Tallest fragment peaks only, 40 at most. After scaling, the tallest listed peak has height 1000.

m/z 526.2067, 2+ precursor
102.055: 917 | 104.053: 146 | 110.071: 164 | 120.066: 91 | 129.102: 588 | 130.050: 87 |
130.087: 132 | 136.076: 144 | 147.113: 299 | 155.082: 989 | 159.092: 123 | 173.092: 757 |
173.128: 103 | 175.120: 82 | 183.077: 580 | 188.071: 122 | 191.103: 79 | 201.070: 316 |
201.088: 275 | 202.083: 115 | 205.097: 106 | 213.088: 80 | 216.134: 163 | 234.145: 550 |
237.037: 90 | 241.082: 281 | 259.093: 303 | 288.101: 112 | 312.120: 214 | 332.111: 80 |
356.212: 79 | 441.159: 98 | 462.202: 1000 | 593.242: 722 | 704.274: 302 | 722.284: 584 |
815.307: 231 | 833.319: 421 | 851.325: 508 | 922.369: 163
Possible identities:
  EAEEMC[+125.0477]SK, probability 0.90
Neutral mass: 1050.399 Da
Peak annotations: {"102.055": "a1", "104.053": "imm M", "129.102": "y1-H2O", "130.087": "y1-NH3", "147.113": "y1", "173.092": "a2", "183.077": "b2-H2O", "201.088": "b2", "216.134": "y2-H2O", "234.145": "y2", "241.082": "internal EE-H2O", "259.093": "internal EE", "312.120": "b3-H2O", "441.159": "b4-H2O", "462.202": "y3", "593.242": "y4", "704.274": "y5-H2O", "722.284": "y5", "833.319": "y6-H2O", "851.325": "y6", "922.369": "y7"}

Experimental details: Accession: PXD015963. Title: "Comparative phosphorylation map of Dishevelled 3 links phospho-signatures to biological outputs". The analysed material came from Homo sapiens. Experimental condition: strain: HEK293T; material: cells, anti-FLAG immunoprecipitate (DVL3 gel band); genotype: FLAG-DVL3 overexpression; treatment: RIPK4 co-expression; extract: unenriched digest. Protease: trypsin. Spectra were recorded on LTQ Orbitrap Elite using HCD fragmentation.